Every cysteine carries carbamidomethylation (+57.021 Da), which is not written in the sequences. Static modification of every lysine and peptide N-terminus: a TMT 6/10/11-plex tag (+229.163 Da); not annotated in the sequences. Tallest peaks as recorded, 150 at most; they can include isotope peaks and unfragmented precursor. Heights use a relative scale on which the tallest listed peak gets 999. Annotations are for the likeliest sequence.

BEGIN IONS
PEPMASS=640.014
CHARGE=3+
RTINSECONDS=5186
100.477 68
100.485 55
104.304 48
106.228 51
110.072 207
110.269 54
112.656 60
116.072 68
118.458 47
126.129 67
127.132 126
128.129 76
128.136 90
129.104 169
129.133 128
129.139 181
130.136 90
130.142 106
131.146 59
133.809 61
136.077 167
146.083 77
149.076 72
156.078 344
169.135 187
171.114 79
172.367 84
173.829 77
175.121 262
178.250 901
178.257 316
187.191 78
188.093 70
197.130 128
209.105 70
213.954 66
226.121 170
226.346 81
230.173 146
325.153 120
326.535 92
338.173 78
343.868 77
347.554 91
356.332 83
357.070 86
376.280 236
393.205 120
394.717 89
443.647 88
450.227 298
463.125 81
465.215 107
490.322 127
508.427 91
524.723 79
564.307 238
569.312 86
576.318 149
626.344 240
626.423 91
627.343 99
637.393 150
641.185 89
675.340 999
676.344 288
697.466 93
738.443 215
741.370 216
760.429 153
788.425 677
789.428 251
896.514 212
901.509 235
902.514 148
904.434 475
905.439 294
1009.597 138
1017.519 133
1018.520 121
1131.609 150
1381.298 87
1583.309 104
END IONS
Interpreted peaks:
y1 +R: 175.121
y5: 626.344
y6 +D: 741.370
y7 +Y: 904.434
y8 +I: 1017.519
b1 +M[Dioxidation]: 393.205
b2 +G: 450.227
b4 +PQ: 675.340
b5 +I: 788.425
b6 +L: 901.509
a5: 760.429
immonium H: 110.072
immonium Y: 136.077
whole tag: 230.173
reporter: 126.129
reporter: 127.132
reporter: 128.129
reporter: 128.136
reporter: 129.133
reporter: 129.139
reporter: 130.136
reporter: 130.142
reporter: 131.146
y5 M+1: 627.343
b4 M+1: 676.344
b5 M+1: 789.428
b6 M+1: 902.514
y7 M+1: 905.439
y8 M+1: 1018.520
Rank 1: M[Dioxidation]GPQILIYDSVQHR 90%
Elemental formula: C81[13C]4H137N22[15N]O25S
Calculated mass: 1916.9981 Da
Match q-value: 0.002
From protein: tRNA 2-selenouridine synthase (Dhaf_3130, B8G092)
Residues: 234-247
Taxon: Desulfitobacterium hafniense
Observed mass: 1917.020 Da
Residues whose order the peaks leave open: P3-Q4, S10-H13

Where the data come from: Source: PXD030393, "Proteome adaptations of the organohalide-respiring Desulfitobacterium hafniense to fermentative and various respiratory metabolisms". The sample analysed here came from Desulfitobacterium hafniense DCB-2. Conditions of this sample: strain: DCB-2; material: cells; extract: OFF-Gel peptide fraction; fraction: 10. Protein cleavage by trypsin. Instrument used: Orbitrap Fusion Lumos. Fragmentation used: HCD.